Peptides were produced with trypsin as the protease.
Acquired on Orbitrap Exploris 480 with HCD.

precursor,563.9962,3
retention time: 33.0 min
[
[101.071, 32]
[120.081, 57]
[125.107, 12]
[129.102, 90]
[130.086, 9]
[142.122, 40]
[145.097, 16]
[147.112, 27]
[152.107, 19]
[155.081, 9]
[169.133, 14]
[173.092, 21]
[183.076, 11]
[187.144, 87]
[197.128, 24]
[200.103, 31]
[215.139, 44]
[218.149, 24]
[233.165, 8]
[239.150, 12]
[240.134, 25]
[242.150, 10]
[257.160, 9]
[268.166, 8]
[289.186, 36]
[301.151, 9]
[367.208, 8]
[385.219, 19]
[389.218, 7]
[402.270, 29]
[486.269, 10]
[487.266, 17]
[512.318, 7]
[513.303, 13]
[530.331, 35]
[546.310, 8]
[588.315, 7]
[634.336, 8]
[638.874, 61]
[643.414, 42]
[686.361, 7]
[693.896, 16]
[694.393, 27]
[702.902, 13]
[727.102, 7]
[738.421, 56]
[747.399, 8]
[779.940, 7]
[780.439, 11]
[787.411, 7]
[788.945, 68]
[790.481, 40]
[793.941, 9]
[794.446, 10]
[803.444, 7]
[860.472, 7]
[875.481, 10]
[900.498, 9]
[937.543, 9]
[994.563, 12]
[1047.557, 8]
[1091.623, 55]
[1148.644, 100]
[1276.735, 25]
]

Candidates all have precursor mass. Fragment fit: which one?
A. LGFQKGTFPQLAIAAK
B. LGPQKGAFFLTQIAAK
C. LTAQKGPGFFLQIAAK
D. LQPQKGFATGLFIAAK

Answer: C, LTAQKGPGFFLQIAAK. Matching b and y ions: 6 for A, 8 for B, 21 for C and 8 for D.

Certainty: 0.99
Peak annotations:
- 1148.644: y11
- 129.102: y1-H2O
- 187.144: a2
- 788.945: y15 2+
- 638.874: y12 2+
- 120.081: immonium F
- 738.421: y14 2+
- 1091.623: y10
- 215.139: b2
- 643.414: y6
- 790.481: y7
- 289.186: y3
- 530.331: y5
- 101.071: immonium Q
- 200.103: AQ internal
- 402.270: y4
- 147.112: y1
- 694.393: y13-NH3 2+
- 1276.735: y12
- 197.128: b2-H2O
- 218.149: y2
- 173.092: TA internal
- 385.219: AQKG internal
- 145.097: y3 2+
- 702.902: y13 2+
- 513.303: y5-NH3
- 994.563: y9
- 780.439: y15-H2O 2+ M+1
- 242.150: LQ internal
- 900.498: b9
- 130.086: y1-NH3
- 257.160: QK internal
- 155.081: GP internal
- 301.151: TAQ internal
- 937.543: y8
- 268.166: b3-H2O
- 546.310: y10 2+
- 1047.557: b10
- 389.218: FLQ internal
- 779.940: y15-H2O 2+